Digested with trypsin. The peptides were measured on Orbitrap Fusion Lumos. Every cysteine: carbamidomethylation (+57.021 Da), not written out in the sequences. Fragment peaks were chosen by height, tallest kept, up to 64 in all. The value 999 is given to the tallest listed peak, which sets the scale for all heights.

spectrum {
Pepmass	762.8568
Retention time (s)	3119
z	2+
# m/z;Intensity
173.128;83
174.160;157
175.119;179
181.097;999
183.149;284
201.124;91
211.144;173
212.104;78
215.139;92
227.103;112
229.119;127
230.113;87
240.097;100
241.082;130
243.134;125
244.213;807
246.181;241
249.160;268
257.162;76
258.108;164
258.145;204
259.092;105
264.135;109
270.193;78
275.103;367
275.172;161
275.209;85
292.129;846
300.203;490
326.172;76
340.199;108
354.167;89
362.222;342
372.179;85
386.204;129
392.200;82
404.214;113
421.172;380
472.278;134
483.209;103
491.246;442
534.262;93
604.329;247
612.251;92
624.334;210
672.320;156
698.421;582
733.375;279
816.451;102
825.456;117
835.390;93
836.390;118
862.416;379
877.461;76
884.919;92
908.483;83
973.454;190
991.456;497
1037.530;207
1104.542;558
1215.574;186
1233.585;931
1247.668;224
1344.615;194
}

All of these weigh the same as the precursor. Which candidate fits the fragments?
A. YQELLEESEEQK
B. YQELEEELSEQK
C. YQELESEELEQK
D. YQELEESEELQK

Choose B, YQELEEELSEQK. The number of matched b and y ions is 8 for A, 12 for B, 9 for C and 9 for D.

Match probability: 99%
Fragment matches:
  173.13 int LS-CO
  201.12 int LS
  215.14 int EL-CO
  230.11 int QE-CO
  240.10 int QE-H2O
  241.08 int EE-H2O
  243.13 int EL
  257.16 y2-H2O
  258.11 int QE
  258.15 y2-NH3
  259.09 int EE
  264.14 a2
  275.10 b2-NH3
  275.17 y2
  292.13 b2
  354.17 int ELE-H2O
  372.18 int ELE
  386.20 y3-H2O
  404.21 y3
  421.17 b3
  491.25 y4
  534.26 b4
  604.33 y5
  672.32 y11-H2O²⁺
  733.38 y6
  862.42 y7
  973.45 y8-H2O
  991.46 y8
  1104.54 y9
  1215.57 y10-H2O
  1233.59 y10
  1344.62 y11-NH3